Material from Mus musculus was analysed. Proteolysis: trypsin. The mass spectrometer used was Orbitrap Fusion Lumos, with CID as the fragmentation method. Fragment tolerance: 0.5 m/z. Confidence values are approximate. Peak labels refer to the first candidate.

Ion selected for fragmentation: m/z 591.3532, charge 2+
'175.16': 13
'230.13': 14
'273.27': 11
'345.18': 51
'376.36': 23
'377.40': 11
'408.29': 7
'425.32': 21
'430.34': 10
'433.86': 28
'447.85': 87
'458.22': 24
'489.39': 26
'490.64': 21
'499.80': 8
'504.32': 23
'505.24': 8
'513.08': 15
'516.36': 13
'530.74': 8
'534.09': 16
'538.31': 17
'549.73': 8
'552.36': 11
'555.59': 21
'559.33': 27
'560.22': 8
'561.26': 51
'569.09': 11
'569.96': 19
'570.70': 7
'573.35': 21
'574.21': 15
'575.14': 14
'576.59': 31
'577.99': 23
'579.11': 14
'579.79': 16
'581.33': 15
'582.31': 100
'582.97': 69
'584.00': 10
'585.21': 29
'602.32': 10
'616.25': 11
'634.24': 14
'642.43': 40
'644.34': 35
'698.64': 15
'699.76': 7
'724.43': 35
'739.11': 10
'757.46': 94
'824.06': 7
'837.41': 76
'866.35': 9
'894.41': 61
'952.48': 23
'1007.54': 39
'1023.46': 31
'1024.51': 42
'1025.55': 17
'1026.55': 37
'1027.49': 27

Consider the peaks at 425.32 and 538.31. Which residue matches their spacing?
The peaks are 112.99 apart, matching leucine or isoleucine (L/I) with residue mass 113.08.

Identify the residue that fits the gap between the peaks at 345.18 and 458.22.
A gap of 113.04 fits leucine or isoleucine (L/I), residue mass 113.08.

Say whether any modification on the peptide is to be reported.
Yes, the following: a TMT 6/10/11-plex tag on the N-terminus.

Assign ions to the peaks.
175.16  y1
345.18  b1
408.29  y3-NH3
425.32  y3
430.34  a2
447.85  b5++
458.22  b2
538.31  y4
582.31  precursor-H2O++
616.25  a3
644.34  b3
724.43  y5
757.46  b4
837.41  y6
894.41  b5
1007.54  b6

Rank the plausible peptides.
- [TMT6plex]-DLWLHIR (confidence 0.99)

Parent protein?
Glutamyl aminopeptidase (Enpep, P16406), residues 123 to 129.

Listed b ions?
b1, b2, b3, b4, b5 and b6.